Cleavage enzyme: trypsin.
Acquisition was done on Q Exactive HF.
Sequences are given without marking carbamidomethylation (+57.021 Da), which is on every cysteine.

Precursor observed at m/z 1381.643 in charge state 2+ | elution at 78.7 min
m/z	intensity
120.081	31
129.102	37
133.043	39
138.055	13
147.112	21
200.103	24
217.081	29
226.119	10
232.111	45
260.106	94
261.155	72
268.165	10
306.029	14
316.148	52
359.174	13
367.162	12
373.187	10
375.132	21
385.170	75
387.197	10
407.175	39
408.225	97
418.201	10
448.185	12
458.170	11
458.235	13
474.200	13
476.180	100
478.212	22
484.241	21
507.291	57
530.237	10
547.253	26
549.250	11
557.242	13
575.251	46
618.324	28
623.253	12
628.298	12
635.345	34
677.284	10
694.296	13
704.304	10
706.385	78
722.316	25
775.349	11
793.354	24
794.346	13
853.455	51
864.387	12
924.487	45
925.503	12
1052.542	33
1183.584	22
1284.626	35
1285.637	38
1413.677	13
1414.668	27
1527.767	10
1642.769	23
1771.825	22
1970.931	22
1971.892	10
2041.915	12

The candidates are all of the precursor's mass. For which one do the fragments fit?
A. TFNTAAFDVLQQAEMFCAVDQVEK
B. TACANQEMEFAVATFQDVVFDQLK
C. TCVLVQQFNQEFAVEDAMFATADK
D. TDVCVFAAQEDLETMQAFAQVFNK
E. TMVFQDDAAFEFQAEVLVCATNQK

Candidate D. b and y ions matched in the spectrum: 1 for A, 1 for B, 1 for C, 19 for D and 2 for E.

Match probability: 99%
Identified fragments: 147.112 = y1, 261.155 = y2, 408.225 = y3, 507.291 = y4, 635.345 = y5, 706.385 = y6, 853.455 = y7, 924.487 = y8, 1052.542 = y9, 1183.584 = y10, 1284.626 = y11, 1413.677 = y12, 217.081 = b2, 316.148 = b3, 476.180 = b4, 575.251 = b5, 722.316 = b6, 793.354 = b7, 864.387 = b8, 129.102 = y1-H2O, 618.324 = y5-NH3, 458.170 = b4-H2O, 557.242 = b5-H2O, 704.304 = b6-H2O, 775.349 = b7-H2O, 448.185 = a4, 547.253 = a5, 200.103 = internal AQ, 232.111 = internal VC-CO, 260.106 = internal VC, 359.174 = internal VCV, 375.132 = internal DVC, 407.175 = internal CVF, 474.200 = internal DVCV, 478.212 = internal CVFA, 120.081 = F immonium, 133.043 = C(cam) immonium, 1285.637 = y11 iso1